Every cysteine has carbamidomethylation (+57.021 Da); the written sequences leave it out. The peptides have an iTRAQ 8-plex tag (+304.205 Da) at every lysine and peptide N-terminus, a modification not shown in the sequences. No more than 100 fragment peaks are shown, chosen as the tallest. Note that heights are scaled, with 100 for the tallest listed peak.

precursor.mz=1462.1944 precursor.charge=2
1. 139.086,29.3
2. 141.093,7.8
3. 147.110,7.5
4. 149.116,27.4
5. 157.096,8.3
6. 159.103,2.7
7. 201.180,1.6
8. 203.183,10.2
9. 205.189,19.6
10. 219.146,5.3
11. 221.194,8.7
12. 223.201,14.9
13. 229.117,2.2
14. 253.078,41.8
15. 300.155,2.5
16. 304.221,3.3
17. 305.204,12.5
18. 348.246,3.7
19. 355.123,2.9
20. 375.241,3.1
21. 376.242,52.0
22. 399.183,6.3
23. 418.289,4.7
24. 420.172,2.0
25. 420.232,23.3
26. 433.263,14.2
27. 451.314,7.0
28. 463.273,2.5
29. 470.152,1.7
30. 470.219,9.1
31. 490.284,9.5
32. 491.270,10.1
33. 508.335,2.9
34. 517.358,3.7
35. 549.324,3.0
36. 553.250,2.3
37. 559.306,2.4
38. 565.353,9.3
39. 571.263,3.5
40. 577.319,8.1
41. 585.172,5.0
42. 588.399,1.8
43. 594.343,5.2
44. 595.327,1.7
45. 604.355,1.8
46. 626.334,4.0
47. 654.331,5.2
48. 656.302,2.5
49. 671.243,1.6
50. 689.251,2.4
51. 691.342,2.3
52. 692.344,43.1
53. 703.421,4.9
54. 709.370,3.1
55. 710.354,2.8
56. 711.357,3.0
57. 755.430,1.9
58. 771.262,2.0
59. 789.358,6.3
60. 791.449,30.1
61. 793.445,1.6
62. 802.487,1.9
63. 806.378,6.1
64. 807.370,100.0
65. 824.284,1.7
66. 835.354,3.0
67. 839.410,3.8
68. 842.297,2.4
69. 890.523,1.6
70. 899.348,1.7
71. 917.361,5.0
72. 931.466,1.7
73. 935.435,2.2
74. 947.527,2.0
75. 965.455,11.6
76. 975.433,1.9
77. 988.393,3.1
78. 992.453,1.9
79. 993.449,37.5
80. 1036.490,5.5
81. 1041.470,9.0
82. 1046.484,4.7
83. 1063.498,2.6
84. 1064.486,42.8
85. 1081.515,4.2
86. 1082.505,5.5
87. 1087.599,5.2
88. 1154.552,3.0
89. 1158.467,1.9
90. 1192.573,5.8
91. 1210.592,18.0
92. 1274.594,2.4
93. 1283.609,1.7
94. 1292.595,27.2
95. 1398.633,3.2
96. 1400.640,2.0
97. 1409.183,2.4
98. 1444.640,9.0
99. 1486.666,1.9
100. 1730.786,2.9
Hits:
1. DAYGQSDIEDSM(ox)ICAGVPEGGK	highly likely
Chemical formula: C108[13C]14H195N31[15N]2O45S2 | Precursor error: -3.2 ppm | Bonds covered: 15 of 21 | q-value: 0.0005 | Observed mass: 2922.374 Da | Residues whose order the peaks leave open: S6-D7, S11-A15, P18-E19
Peak annotations:
  420.23 b1
  451.31 y1
  463.27 a2
  491.27 b2
  508.34 y2
  565.35 y3
  626.33 a3
  654.33 b3
  711.36 b4
  791.45 y5
  839.41 b5
  890.52 y6
  947.53 y7
  1041.47 b7
  1154.55 b8
  1283.61 b9
  1398.63 b10

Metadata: Material from Penaeus vannamei was analysed. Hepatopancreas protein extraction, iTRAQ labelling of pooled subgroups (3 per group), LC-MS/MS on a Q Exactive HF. Recorded for this sample: material: hepatopancreas; treatment: white spot syndrome virus infection; time: 12 h post infection. The protease here was trypsin. The spectra were recorded on Q Exactive HF.